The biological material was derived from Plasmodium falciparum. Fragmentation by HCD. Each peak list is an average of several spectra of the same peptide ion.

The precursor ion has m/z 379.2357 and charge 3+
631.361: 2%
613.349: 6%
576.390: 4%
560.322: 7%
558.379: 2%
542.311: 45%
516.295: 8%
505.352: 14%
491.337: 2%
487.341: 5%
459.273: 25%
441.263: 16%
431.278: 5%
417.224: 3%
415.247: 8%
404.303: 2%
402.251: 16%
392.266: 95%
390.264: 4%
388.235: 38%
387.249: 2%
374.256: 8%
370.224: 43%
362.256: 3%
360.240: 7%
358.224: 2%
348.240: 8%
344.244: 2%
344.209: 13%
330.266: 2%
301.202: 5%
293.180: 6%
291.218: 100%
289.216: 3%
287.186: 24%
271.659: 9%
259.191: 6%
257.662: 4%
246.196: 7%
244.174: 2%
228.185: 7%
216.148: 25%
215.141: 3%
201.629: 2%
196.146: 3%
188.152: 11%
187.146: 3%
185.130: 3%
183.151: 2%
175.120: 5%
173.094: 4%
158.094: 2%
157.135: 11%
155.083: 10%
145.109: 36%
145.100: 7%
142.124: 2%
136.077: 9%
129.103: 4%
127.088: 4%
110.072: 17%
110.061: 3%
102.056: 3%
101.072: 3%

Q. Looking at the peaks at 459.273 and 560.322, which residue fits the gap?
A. The observed gap, 101.049, agrees with the residue mass of threonine (T), 101.048.

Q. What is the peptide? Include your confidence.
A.
#1 [+144.1021]-AATATALTK[+144.1021] - 0.99

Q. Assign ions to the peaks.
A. 291.22 = y1, 392.27 = y2, 542.31 = b5-H2O, 370.22 = b3-H2O, 388.24 = b3, 145.11 = whole tag, 459.27 = b4, 216.15 = b1, 287.19 = b2, 441.26 = b4-H2O, 505.35 = y3, 188.15 = a1, 157.14 = int(AL-CO), 155.08 = int(AT-H2O), 374.26 = y2-H2O, 360.24 = a3, 145.10 = int(AT-CO), 560.32 = b5, 259.19 = a2, 613.35 = b6-H2O, 487.34 = y3-H2O, 431.28 = a4, 173.09 = int(AT), 576.39 = y4, 187.15 = int(LT-CO), 215.14 = int(LT), 185.13 = int(AL), 558.38 = y4-H2O, 244.17 = y3-H2O 2+, 631.36 = b6

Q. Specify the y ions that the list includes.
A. y1, y2, y3 and y4.

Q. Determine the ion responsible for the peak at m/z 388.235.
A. m/z 388.235 = b3; the first 3 residues (AAT), charge 1+.

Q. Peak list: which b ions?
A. b1, b2, b3, b4, b5 and b6.